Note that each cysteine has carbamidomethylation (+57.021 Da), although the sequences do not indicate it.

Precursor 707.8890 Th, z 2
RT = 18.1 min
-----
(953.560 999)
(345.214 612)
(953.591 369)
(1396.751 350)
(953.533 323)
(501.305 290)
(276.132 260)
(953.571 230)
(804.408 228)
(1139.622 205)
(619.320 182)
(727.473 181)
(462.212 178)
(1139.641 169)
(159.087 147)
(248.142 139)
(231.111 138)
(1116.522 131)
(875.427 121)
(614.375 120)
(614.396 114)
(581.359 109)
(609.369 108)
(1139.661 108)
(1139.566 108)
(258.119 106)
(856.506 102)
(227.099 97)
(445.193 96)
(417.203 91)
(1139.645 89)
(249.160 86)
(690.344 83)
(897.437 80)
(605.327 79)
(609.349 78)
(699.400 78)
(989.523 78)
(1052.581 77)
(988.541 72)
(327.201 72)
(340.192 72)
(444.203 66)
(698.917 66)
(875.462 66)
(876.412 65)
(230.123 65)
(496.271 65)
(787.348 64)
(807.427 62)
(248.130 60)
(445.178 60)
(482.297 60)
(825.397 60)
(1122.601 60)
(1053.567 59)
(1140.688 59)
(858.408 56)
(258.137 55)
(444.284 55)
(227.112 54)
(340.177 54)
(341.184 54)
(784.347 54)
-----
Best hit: QFWPELIGVPTK - very strong, 99%
Mods: none | Formula: C69H103N15O17 | Calculated monoisotopic mass: 1413.7656 Da | Mass error: -1.5 ppm | Matched intensity: 31% | Backbone bonds with an ion: 8 of 11 | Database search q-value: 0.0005
Explained peaks:
-----
(953.560 999) "?"
(345.214 612) "y3"
(953.591 369) "?"
(1396.751 350) "?"
(953.533 323) "?"
(501.305 290) "y5"
(276.132 260) "b2"
(953.571 230) "y9"
(804.408 228) "?"
(1139.622 205) "?"
(619.320 182) "?"
(727.473 181) "y7"
(462.212 178) "b3"
(1139.641 169) "?"
(159.087 147) "?"
(248.142 139) "a2"
(231.111 138) "?"
(1116.522 131) "?"
(875.427 121) "?"
(614.375 120) "?"
(614.396 114) "y6"
(581.359 109) "?"
(609.369 108) "?"
(1139.661 108) "?"
(1139.566 108) "?"
(258.119 106) "b2-H2O"
(856.506 102) "y8"
(227.099 97) "?"
(445.193 96) "b3-NH3"
(417.203 91) "?"
(1139.645 89) "y10"
(249.160 86) "?"
(690.344 83) "?"
(897.437 80) "b7-NH3"
(605.327 79) "?"
(609.349 78) "?"
(699.400 78) "?"
(989.523 78) "?"
(1052.581 77) "?"
(988.541 72) "?"
(327.201 72) "y3-H2O"
(340.192 72) "?"
(444.203 66) "b3-H2O"
(698.917 66) "?"
(875.462 66) "?"
(876.412 65) "?"
(230.123 65) "?"
(496.271 65) "?"
(787.348 64) "?"
(807.427 62) "?"
(248.130 60) "?"
(445.178 60) "?"
(482.297 60) "?"
(825.397 60) "?"
(1122.601 60) "?"
(1053.567 59) "?"
(1140.688 59) "?"
(858.408 56) "?"
(258.137 55) "?"
(444.284 55) "y4"
(227.112 54) "?"
(340.177 54) "?"
(341.184 54) "?"
(784.347 54) "?"
-----

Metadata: The digestion used trypsin. Tandem mass spectra were obtained on TripleTOF 5600.